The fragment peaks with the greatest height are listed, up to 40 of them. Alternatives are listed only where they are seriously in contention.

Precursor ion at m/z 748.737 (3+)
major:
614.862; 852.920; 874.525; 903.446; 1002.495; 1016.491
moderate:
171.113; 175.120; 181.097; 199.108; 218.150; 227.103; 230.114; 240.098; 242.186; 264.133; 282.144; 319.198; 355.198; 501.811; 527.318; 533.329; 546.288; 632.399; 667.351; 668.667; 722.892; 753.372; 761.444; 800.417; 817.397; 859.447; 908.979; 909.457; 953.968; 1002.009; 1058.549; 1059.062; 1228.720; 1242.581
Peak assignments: 218.15 = y2, 319.20 = y3, 533.33 = y5, 632.40 = y6, 761.44 = y7, 874.53 = y8, 501.81 = y9^2, 1228.72 = y11, 614.86 = y11^2, 722.89 = y13^2, 859.45 = y16^2, 908.98 = y17^2, 1002.01 = y19^2, 1058.55 = y20^2, 242.19 = b2, 527.32 = b5, 800.42 = b8, 1016.49 = b10, 1242.58 = b12, 171.11 = int LG, 199.11 = int PE-CO, 227.10 = int PE, 355.20 = int PEK
Ranking:
1) KLGEVSADTDPEKLEVTLTAK (0.99)
Protein: Protein translocase subunit SecD (secD, Q1D3B6) | Taxon: Myxococcus xanthus | Precursor neutral mass: 2243.189 Da | Residues whose order the peaks leave open: G3-E4, S6-D8, T9-D10, P11-E12, T17-L18, A20-K21

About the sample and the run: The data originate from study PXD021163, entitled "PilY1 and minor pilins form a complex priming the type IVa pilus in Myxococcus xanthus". organism=Myxococcus xanthus DK 1622. Conditions of this sample: strain: DK1622 derivative. Protein cleavage by trypsin. For these measurements the instrument was Q Exactive.